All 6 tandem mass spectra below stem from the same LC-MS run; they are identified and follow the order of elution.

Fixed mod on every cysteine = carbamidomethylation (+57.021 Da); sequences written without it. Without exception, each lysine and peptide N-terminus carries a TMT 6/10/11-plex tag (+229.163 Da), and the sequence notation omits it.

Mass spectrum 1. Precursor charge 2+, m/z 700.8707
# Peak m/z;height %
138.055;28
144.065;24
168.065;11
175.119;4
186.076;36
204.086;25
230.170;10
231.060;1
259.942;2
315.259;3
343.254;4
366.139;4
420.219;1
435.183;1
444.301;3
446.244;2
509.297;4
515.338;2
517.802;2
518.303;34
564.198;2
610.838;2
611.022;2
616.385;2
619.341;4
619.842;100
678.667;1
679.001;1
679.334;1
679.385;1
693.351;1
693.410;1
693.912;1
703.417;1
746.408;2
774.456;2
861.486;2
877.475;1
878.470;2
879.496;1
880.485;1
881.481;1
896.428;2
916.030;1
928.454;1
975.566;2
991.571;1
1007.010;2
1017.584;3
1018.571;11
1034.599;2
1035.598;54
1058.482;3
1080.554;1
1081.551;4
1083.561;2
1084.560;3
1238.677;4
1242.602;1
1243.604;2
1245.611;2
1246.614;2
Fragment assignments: y1 +R 175.119 | y4 +SAS 420.219 | y7 +TAT 693.351 | b1 +L 343.254 | b2 +T 444.301 | b3 +A 515.338 | b4 +T 616.385 | b5 +S 703.417 | b6 +A 774.456 | b7 +S 861.486 | a1 315.259 | HexNAc fragment 138.055 | HexNAc fragment 144.065 | HexNAc-2H2O 168.065 | HexNAc-H2O 186.076 | HexNAc 204.086 | HexHexNAc 366.139 | Y0++ 518.303 | Y1++ 619.842 | Y0 1035.598 | Y1 1238.677 | cleaved tag 230.170
Sequence: LTATSASR and O-linked sugar of composition HexNAc1Hex1 (+365.132 Da), position not fixed by the fragments
Certainty: fairly high
Neutral mass: 1399.727 Da

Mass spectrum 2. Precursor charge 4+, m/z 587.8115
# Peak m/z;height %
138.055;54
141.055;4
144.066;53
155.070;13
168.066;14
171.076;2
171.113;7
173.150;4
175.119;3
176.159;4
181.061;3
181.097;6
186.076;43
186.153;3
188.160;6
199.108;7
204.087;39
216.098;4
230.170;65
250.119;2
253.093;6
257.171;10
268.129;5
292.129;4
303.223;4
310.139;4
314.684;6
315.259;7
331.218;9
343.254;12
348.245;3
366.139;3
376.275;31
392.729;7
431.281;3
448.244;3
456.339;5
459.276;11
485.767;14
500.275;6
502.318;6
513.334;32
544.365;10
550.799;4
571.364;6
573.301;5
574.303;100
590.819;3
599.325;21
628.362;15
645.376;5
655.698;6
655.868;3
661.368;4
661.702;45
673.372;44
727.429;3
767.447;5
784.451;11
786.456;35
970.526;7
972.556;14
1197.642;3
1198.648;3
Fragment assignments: y1 +K 376.275 | y2 +H 513.334 | y2++ 257.171 | y3 +D 628.362 | y3++ 314.684 | y4 +V 727.429 | y5 +G 784.451 | y5++ 392.729 | y7++ +SQ 500.275 | y8++ +T 550.799 | y9 +P 1197.642 | y9++ 599.325 | y10++ +L 655.868 | b1 +T 331.218 | b2 +Q 459.276 | b3 +D 574.303 | b4 +V 673.372 | b5 +L 786.456 | y6-NH3++ 448.244 | a1 303.223 | a2 431.281 | a4 645.376 | HexNAc fragment 138.055 | HexNAc fragment 144.066 | HexNAc-2H2O 168.066 | HexNAc-H2O 186.076 | HexNAc 204.087 | HexHexNAc 366.139 | Y0+++ 661.702 | PT-CO internal 171.113 | PT-H2O internal 181.097 | PT internal 199.108 | SQ internal 216.098 | DH internal 253.093 | cleaved tag 230.170 | y9 iso1 1198.648
Sequence: TQDVLPTSQGVDHK, carrying O-linked sugar of composition HexNAc1Hex1 (+365.132 Da) at an undetermined site
Certainty: fairly high
Neutral mass: 2347.217 Da

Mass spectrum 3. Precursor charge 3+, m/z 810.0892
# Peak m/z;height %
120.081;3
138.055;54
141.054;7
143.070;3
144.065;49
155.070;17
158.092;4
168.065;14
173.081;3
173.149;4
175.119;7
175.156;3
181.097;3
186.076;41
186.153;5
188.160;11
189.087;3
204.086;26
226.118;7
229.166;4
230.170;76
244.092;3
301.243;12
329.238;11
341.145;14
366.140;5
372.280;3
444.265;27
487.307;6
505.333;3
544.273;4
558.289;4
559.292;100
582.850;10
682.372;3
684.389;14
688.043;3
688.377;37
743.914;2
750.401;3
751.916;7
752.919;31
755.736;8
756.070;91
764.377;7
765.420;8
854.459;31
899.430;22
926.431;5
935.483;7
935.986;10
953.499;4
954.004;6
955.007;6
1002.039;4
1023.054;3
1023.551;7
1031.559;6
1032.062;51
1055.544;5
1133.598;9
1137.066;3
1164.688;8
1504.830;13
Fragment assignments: y1 +R 175.119 | y8 1164.688 | y8++ 582.850 | y11 +PQD 1504.830 | y11++ 752.919 | b1 +V 329.238 | b2 +D 444.265 | b3 +D 559.292 | b6 +PQD 899.430 | b9++ +VFK 751.916 | y1-NH3 158.092 | y5-NH3 544.273 | y11-H2O++ 743.914 | a1 301.243 | HexNAc fragment 138.055 | HexNAc fragment 144.065 | HexNAc-2H2O 168.065 | HexNAc-H2O 186.076 | HexNAc 204.086 | HexHexNAc 366.140 | Y0+++ 688.377 | Y1+++ 756.070 | Y0++ 1032.062 | Y1++ 1133.598 | TS internal 189.087 | PQ internal 226.118 | QD internal 244.092 | DPQ internal 341.145 | FK internal 505.333 | immonium F 120.081 | cleaved tag 230.170
Sequence: VDDPQDVFKPTTSR and O-linked sugar of composition HexNAc1Hex1 (+365.132 Da), position not fixed by the fragments
Certainty: fairly high
Neutral mass: 2427.246 Da

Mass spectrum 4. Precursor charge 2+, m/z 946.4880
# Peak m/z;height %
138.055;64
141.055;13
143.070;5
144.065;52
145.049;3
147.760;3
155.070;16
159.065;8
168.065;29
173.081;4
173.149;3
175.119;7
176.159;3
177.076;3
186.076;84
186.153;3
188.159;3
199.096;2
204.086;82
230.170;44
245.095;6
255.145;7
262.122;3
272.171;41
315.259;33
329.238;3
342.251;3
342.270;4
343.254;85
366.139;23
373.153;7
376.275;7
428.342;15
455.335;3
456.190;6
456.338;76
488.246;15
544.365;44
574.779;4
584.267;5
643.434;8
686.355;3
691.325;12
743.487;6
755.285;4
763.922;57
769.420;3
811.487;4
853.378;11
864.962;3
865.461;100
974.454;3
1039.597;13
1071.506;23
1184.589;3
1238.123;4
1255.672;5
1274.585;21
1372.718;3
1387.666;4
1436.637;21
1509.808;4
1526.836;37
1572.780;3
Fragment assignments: y1 +R 175.119 | y2 +P 272.171 | y4 +SE 488.246 | y9 974.454 | y10 +P 1071.506 | y11 +I 1184.589 | b1 +L 343.254 | b2 +I 456.338 | b6 811.487 | b8 +LD 1039.597 | b10 +SE 1255.672 | y2-NH3 255.145 | a1 315.259 | a2 428.342 | HexNAc fragment 138.055 | HexNAc fragment 144.065 | HexNAc-2H2O 168.065 | HexNAc-H2O 186.076 | HexNAc 204.086 | HexHexNAc 366.139 | Y0++ 763.922 | Y1++ 865.461 | Y0 1526.836 | PGSNLD internal 584.267 | cleaved tag 230.170
Sequence: LIPGSNLDSEPR with O-linked sugar of composition HexNAc1Hex1 (+365.132 Da); the site is not settled
Certainty: fairly high
Neutral mass: 1890.961 Da

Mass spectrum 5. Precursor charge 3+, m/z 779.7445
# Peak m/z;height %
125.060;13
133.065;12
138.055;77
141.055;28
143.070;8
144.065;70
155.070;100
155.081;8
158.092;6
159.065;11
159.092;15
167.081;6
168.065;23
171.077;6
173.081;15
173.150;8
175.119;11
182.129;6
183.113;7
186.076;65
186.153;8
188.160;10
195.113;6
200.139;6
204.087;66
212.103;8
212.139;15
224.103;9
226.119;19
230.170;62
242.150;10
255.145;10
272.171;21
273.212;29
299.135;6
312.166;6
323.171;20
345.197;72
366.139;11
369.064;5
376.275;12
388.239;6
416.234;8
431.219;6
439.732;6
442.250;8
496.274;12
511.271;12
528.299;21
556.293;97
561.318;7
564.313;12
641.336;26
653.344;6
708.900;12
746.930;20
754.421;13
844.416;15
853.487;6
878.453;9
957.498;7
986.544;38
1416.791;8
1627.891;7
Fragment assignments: y1 +R 175.119 | y2 +P 272.171 | y7 641.336 | y8 +L 754.421 | y9 +V 853.487 | y14 1416.791 | y14++ 708.900 | y16 +PN 1627.891 | b1 +D 345.197 | b2 +P 442.250 | b3 +N 556.293 | b4 +P 653.344 | b6 +PQ 878.453 | y1-NH3 158.092 | y2-NH3 255.145 | y3-NH3 312.166 | a3 528.299 | HexNAc fragment 138.055 | HexNAc fragment 144.065 | HexNAc-2H2O 168.065 | HexNAc-H2O 186.076 | HexNAc 204.087 | HexHexNAc 366.139 | Y0++ 986.544 | GP internal 155.081 | PP internal 195.113 | PN internal 212.103 | PQ internal 226.119 | QL internal 242.150 | PPQ internal 323.171 | PPQLQ internal 564.313 | cleaved tag 230.170
Sequence: DPNPPQLQVLPS(O-HexNAc1Hex1)GAGPR
Certainty: fairly high
Mods: O-linked sugar of composition HexNAc1Hex1 on S12
Calculated monoisotopic mass: 2336.2063 Da
Error: +2.3 ppm
Matched intensity: 66%
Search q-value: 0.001
Protein's organism: Homo sapiens
Neutral mass: 2336.212 Da
Residues whose order the peaks leave open: P5-Q6, L7-Q8, P11-G15

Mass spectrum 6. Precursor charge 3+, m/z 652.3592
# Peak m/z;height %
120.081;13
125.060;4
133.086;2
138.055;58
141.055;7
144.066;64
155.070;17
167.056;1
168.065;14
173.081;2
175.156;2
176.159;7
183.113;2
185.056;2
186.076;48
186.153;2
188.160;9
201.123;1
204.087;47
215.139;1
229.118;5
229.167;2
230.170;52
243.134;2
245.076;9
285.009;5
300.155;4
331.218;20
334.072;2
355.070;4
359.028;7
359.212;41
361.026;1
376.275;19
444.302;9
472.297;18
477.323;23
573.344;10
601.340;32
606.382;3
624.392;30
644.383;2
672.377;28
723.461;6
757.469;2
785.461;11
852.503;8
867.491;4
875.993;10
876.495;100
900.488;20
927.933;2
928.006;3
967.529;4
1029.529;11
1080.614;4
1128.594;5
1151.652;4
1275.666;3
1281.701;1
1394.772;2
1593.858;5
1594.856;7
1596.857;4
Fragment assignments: y1 +K 376.275 | y2 +T 477.323 | y3 +F 624.392 | y4 +V 723.461 | y5 +E 852.503 | y6 +D 967.529 | y7 +L 1080.614 | y8 +A 1151.652 | b1 +E 359.212 | b2 +L 472.297 | b3 +E 601.340 | b4 +A 672.377 | b5 +L 785.461 | b6 +D 900.488 | b7 +E 1029.529 | b8 +V 1128.594 | b9 +F 1275.666 | y3-H2O 606.382 | a1 331.218 | a2 444.302 | a3 573.344 | a4 644.383 | a5 757.469 | HexNAc fragment 138.055 | HexNAc fragment 144.066 | HexNAc-2H2O 168.065 | HexNAc-H2O 186.076 | HexNAc 204.087 | Y0++ 876.495 | LD-CO internal 201.123 | LE-CO internal 215.139 | LD internal 229.118 | LE internal 243.134 | DE internal 245.076 | ALD internal 300.155 | immonium F 120.081 | cleaved tag 230.170
Sequence: ELEALDEVFT(O-HexNAc1)K
Certainty: fairly high
Mods: O-linked sugar of composition HexNAc1 on T10
Calculated monoisotopic mass: 1954.0552 Da
Error: +0.3 ppm
Matched intensity: 86%
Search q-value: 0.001
Protein's organism: Homo sapiens
Neutral mass: 1954.056 Da
Residues whose order the peaks leave open: none

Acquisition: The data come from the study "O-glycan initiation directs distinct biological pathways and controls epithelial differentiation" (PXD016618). Sample from Homo sapiens. Experimental condition: run type: fraction series; strain: HaCaT; material: keratinocyte cell line; extract: Jacalin lectin enriched desialylated O-glycopeptides; method: TMT10plex, Orbitrap Fusion, HCD/ETD; mixed conditions: wild type, GALNT1 knockout, GALNT2 knockout, GALNT3 knockout (three clones each); fraction: high pH fraction 4. Cleavage enzyme: trypsin.